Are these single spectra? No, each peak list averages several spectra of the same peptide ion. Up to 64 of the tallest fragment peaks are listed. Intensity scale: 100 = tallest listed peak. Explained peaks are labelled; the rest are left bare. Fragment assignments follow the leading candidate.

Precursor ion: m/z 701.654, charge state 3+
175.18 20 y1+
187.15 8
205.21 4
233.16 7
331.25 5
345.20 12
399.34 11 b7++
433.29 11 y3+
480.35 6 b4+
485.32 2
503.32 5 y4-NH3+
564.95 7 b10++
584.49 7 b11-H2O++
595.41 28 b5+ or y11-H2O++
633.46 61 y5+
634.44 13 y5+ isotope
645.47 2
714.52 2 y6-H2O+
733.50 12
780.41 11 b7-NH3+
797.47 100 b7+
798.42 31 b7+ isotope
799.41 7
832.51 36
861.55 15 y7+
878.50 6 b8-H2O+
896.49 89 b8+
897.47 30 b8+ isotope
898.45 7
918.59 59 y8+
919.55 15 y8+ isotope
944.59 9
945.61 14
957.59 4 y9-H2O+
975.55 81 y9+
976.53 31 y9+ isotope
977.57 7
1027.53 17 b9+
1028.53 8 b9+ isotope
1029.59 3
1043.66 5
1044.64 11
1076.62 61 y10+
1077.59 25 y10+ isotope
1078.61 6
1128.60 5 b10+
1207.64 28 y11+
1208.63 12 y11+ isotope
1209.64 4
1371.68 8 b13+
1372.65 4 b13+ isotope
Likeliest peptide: HNLDDMAVMTGGEVISEER [0.99]
Elemental formula: C85H139N25O33S2
Calculated monoisotopic mass: 2101.9409 Da
Matched intensity: 83%
Order taken from the database: H1-D4, D5-A7, I15-S16

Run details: The biological material was derived from Zea mays. Peptides were fragmented with HCD. MS2 resolution: low (0.5 m/z tolerance).